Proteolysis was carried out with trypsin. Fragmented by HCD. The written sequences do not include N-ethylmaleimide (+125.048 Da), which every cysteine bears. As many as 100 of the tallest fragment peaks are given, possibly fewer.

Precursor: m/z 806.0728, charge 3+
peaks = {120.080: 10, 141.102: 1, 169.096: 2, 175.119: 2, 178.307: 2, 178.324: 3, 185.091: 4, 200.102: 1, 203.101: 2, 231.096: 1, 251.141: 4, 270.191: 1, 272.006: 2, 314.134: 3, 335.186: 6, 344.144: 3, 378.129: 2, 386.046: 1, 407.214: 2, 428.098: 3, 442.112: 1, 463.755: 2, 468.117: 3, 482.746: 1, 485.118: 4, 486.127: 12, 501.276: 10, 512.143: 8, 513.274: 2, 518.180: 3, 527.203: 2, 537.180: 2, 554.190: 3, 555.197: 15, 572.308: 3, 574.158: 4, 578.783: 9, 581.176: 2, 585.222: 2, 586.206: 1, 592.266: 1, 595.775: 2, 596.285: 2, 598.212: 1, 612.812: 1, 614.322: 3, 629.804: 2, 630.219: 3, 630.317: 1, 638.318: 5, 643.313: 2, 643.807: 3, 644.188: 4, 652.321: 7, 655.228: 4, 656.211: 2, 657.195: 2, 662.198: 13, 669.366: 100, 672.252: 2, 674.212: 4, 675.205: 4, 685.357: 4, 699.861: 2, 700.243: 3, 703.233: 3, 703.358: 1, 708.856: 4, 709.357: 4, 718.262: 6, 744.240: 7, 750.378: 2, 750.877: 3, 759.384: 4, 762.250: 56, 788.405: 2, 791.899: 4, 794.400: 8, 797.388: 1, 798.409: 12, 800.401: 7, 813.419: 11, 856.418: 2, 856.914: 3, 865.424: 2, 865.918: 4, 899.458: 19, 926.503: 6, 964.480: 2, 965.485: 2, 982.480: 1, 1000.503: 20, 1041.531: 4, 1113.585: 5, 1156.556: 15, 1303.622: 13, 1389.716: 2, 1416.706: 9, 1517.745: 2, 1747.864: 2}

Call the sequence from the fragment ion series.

In neutral form, the 3+ precursor at m/z 806.0728 has a mass of 2415.197 Da.

y series, C-terminal residue first, counted from water plus a proton (19.018):
y1 175.119: +156.101 = R
y? 501.276: +326.157 = unidentified residues
y? 572.308: +71.032 = A
y? 669.366: +97.058 = P
y? 798.409: +129.043 = E
y? 899.458: +101.049 = T
y? 1000.503: +101.045 = T
y? 1113.585: +113.082 = L/I
End of the y ladder to MH+: 1302.62 = unidentified residues

b ladder (N-terminus first), start = proton (1.007):
b2 270.191: +269.184 = a gap that could be L/I + R
b4 513.274: +243.083 = a gap that could be D + Q, or E + N, or G + W
b5 614.322: +101.048 = T
b6 685.357: +71.035 = A
b7 813.419: +128.062 = Q
b8 926.503: +113.084 = L/I
b9 1041.531: +115.028 = D
b10 1156.556: +115.025 = D
b11 1303.622: +147.066 = F
b12 1416.706: +113.084 = L/I
b13 1517.745: +101.039 = T

Sequence with mass gaps: [gap 269.184][gap 243.083]TAQLDDFLTTEPA[gap 326.157]R. L stands for leucine or isoleucine, which have the same mass.

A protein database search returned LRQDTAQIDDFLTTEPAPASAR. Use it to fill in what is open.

Gap 269.184 -> LR (269.185)
Gap 243.083 -> QD (243.086)
Gap 326.157 -> PASA (326.159)
Whole peptide: calculated 2415.203 Da, measured 2415.197.

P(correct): 0.99
Assigned peaks:
  120.080 F immonium
  141.102 int PA-CO
  169.096 int PA
  175.119 y1
  185.091 int TT-H2O
  200.102 int AQ
  203.101 int TT
  231.096 int TE
  251.141 y5++
  270.191 b2
  335.186 y7++
  344.144 int IDD
  378.129 int DDF
  407.214 b7++
  463.755 b8++
  501.276 y5
  513.274 b4
  572.308 y6
  578.783 b10++
  614.322 b5
  643.313 b11-H2O++
  643.807 b11-NH3++
  652.321 b11++
  669.366 y7
  685.357 b6
  708.856 b12++
  709.357 b12++ isotope
  750.378 b13-H2O++
  750.877 b13-H2O++ isotope
  759.384 b13++
  798.409 y8
  800.401 p-NH3+++
  813.419 b7
  865.424 b15-H2O++
  865.918 b15-NH3++
  899.458 y9
  926.503 b8
  1000.503 y10
  1041.531 b9
  1113.585 y11
  1156.556 b10
  1303.622 b11
  1416.706 b12
  1517.745 b13